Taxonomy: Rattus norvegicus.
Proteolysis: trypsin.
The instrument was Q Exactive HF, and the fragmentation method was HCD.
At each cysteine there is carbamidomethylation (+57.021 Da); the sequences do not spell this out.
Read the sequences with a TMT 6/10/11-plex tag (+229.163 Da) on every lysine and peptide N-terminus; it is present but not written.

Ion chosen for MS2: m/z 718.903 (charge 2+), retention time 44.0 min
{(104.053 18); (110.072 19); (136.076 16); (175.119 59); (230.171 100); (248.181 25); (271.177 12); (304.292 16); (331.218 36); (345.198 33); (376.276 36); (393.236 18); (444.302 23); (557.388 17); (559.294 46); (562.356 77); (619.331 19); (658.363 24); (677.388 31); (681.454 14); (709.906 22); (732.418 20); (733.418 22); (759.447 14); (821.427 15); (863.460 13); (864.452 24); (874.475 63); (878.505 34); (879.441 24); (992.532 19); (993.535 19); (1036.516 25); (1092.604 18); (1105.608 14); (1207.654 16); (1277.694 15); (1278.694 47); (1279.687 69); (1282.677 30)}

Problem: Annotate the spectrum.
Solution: 175.119: y1 +R, 878.505: y7, 993.535: y8 +D, 1092.604: y9 +V, 345.198: b1 +D, 559.294: b3 +VD, 658.363: b4 +V, 821.427: b5 +Y, 1036.516: b7 +SQ, 271.177: y2-NH3, 136.076: imm Y, 230.171: intact tag

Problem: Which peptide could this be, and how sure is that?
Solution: DVDVYSQILR - secure
Apparently also in the isolation window: TILSDDWK/2 at m/z 718.42, with 376.276: y1, 444.302: b2, 557.388: b3, 562.356: y2, 677.388: y3, 759.447: b5, 874.475: b6, 879.441: y5, 992.532: y6, 1105.608: y7